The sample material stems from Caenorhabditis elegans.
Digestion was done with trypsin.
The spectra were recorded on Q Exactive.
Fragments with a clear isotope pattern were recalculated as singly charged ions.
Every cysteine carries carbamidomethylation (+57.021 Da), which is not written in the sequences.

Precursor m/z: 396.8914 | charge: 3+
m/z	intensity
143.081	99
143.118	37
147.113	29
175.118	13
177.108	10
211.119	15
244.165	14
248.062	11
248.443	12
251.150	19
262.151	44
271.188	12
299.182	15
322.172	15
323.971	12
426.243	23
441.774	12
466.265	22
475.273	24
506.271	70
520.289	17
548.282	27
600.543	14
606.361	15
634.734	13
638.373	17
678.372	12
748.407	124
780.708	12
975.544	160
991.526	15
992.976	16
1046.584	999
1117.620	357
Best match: AAAARPGAPGPRP
Estimated probability: 99%
Mods: none
Calculated monoisotopic mass: 1187.6523 Da
Precursor mass error: +0.0 ppm
Backbone bonds with an ion: 6 of 12
Protein match: Small ribosomal subunit protein eS26 (rps-26, O45499)
Protein's organism: Caenorhabditis elegans
Order not shown by the fragments: A4-R5, P6-A8, G10-P13
Fragment assignments: b2 at 143.081, y5(2+) at 262.151, internal AAR at 299.182, y4 at 426.243, y5-NH3 at 506.271, b6-H2O at 520.289, y8 at 748.407, y10 at 975.544, y11 at 1046.584, y12 at 1117.620